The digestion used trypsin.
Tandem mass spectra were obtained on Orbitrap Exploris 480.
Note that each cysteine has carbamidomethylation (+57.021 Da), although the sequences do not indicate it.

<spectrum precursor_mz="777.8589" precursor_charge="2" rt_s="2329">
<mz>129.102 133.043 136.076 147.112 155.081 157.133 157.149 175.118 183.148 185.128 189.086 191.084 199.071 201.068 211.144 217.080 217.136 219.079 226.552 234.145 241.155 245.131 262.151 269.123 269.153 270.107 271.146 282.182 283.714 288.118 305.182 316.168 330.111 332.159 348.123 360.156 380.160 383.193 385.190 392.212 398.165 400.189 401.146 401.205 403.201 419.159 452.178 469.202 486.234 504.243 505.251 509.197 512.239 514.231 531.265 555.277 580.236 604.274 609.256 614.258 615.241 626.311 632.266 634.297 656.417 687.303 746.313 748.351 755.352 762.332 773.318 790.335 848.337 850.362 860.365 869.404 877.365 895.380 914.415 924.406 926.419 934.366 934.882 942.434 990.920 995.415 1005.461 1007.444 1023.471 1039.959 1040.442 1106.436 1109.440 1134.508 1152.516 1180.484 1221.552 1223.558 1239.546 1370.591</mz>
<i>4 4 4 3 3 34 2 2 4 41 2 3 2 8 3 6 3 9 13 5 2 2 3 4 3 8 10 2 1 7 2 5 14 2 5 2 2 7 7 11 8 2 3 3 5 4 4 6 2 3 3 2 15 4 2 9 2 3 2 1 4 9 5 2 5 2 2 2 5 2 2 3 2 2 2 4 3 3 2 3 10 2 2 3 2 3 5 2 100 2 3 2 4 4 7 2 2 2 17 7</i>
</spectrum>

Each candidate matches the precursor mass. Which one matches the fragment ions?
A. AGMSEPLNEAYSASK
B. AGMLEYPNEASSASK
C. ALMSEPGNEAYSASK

C: ALMSEPGNEAYSASK. Match counts for b and y ions: 8 for A, 4 for B and 17 for C.

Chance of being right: 99%
Assigned peaks: 129.102 y1-H2O; 136.076 imm(Y); 147.112 y1; 155.081 int. PG; 157.133 a2; 185.128 b2; 189.086 int. SE-CO; 191.084 int. MS-CO; 199.071 int. SE-H2O; 201.068 int. MS-H2O; 217.080 int. SE; 217.136 int. LM-CO; 219.079 int. MS; 234.145 y2; 245.131 int. LM; 269.123 int. PGN; 305.182 y3; 316.168 b3; 330.111 int. MSE-H2O; 348.123 int. MSE; 385.190 b4-H2O; 392.212 y4; 398.165 int. EPGN; 403.201 b4; 469.202 int. PGNEA; 512.239 y10^2; 514.231 b5-H2O; 555.277 y5; 626.311 y6; 632.266 int. PGNEAY; 755.352 y7; 869.404 y8; 926.419 y9; 1005.461 y10-H2O; 1023.471 y10; 1134.508 y11-H2O; 1152.516 y11; 1239.546 y12; 1370.591 y13